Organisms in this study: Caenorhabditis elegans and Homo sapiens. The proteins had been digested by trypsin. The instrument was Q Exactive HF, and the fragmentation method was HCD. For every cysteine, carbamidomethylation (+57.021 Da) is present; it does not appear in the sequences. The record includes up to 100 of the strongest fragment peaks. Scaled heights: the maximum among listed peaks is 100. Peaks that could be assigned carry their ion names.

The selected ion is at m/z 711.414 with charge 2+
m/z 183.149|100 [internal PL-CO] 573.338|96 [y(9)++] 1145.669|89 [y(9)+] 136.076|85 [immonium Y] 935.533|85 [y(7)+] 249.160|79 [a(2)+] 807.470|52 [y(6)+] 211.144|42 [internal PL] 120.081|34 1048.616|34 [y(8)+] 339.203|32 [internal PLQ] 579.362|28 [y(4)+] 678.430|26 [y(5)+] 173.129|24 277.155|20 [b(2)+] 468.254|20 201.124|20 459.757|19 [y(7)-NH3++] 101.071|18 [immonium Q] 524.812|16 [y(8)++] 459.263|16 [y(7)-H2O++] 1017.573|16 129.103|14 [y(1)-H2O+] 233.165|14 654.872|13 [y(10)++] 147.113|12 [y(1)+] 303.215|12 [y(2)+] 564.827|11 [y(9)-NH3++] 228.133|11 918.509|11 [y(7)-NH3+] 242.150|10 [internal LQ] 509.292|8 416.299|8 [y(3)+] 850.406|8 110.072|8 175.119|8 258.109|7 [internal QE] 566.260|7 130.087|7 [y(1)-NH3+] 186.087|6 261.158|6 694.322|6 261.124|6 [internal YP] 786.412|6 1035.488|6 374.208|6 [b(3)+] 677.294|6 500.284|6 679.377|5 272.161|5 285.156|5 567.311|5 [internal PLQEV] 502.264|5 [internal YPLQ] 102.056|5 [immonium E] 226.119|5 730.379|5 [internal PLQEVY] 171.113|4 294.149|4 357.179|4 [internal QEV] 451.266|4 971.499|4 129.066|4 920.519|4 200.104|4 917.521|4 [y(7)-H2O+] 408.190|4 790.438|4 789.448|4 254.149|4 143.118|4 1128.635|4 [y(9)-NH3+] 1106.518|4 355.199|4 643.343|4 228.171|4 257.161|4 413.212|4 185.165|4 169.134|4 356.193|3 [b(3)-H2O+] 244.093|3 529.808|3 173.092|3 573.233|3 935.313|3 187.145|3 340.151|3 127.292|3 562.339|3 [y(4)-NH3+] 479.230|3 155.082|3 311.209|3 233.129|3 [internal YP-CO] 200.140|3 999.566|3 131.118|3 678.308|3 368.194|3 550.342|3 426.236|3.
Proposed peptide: LYPLQEVYIRK 99%
Modified residues: none
Elemental formula: C68H108N16O17
Share of listed intensity explained: 73%
Backbone bonds with an ion: 10 of 10
Protein match: Small ribosomal subunit protein eS1 (rps-3A, P48154)
Species: Caenorhabditis elegans
Order taken from the database: none